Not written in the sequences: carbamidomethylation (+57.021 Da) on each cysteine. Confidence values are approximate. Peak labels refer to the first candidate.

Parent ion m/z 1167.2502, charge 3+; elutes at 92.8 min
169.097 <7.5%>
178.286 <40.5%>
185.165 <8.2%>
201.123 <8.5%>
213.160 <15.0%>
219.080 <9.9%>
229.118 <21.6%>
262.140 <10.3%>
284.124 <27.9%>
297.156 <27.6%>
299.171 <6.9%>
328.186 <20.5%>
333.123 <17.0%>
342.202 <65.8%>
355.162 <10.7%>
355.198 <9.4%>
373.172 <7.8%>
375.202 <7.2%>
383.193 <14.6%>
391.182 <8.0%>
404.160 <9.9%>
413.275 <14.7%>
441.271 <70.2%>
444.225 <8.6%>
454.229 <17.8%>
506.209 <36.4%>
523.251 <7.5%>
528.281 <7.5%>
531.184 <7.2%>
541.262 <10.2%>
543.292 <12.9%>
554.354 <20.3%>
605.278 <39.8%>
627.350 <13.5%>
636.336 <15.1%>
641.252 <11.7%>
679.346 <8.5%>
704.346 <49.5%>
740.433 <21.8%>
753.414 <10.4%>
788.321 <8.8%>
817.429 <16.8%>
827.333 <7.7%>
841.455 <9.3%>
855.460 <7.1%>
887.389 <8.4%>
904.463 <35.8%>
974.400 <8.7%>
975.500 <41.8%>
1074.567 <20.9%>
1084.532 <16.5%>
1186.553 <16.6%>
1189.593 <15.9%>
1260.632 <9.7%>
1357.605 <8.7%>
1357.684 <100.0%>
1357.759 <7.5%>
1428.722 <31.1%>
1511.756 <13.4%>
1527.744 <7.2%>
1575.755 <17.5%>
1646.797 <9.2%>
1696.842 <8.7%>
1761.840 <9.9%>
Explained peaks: y2 = 262.140; y3 = 391.182; y4 = 506.209; y5 = 605.278; y6 = 704.346; y7 = 817.429; y8 = 904.463; y9 = 975.500; y10 = 1074.567; y11 = 1189.593; y12 = 1260.632; y13 = 1357.684; y13 2+ = 679.346; y14 = 1428.722; y15 = 1575.755; y16 = 1646.797; b2 = 229.118; b3 = 342.202; b4 = 441.271; b5 = 554.354; b6 = 740.433; b7 = 855.460; b9 = 1084.532; b13 = 1527.744; y3-H2O = 373.172; y8-NH3 2+ = 444.225; y15-CH4SO = 1511.756; y17-CH4SO = 1696.842; a2 = 201.123; a4 = 413.275; internal PA = 169.097; internal IV-CO = 185.165; internal IV = 213.160; internal AM(+15.99) = 219.080; internal PAD = 284.124; internal PAQ = 297.156; internal INA = 299.171; internal DIV = 328.186; internal NAM(+15.99) = 333.123; internal APAD = 355.162; internal QFV = 375.202; internal PADV = 383.193; internal NAM(+15.99)A = 404.160; internal PADVA = 454.229; internal WDDN = 531.184; internal PADVAS = 541.262; internal PAQFV = 543.292
Proposed peptide: IDIVLWDDNPAQFVINAM(+15.99)APADVASIVVDEDK
Reliability: 99%
Other contenders: nothing close
Mods: oxidation on M18
Calculated monoisotopic mass: 3498.7229 Da
Mass error: +1.7 ppm
Share of listed intensity explained: 83%
Bonds covered: 23 of 31
From protein: Transcription termination/antitermination protein NusA (nusA, P0AFF8)
Precursor neutral mass: 3498.729 Da
Order not fixed by the main ion series: I1-D2, D8-N9, P10-F13, V14-N16, D31-K32

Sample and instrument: The material is from Escherichia coli. Anti-FLAG pulldown with TEV elution; sulfo-SDA crosslinking (50-1000 µM) with UV stimulation at 365 nm; LysC/trypsin digestion; Superdex peptide SEC fractionation; nanoLC on 50 cm EASY-Spray C18; Orbitrap Fusion Lumos DDA with HCD; xiSEARCH. Experimental condition: run type: fraction series; strain: K12; material: affinity pull-down eluate from cell lysate; genotype: SPA-tagged yacL; treatment: anti-FLAG pull-down, bait YacL; extract: sulfo-SDA crosslinked tryptic peptides, peptide size exclusion fraction; fraction: SEC fraction 06. Proteolysis was carried out with trypsin. Acquisition instrument: Orbitrap Fusion Lumos.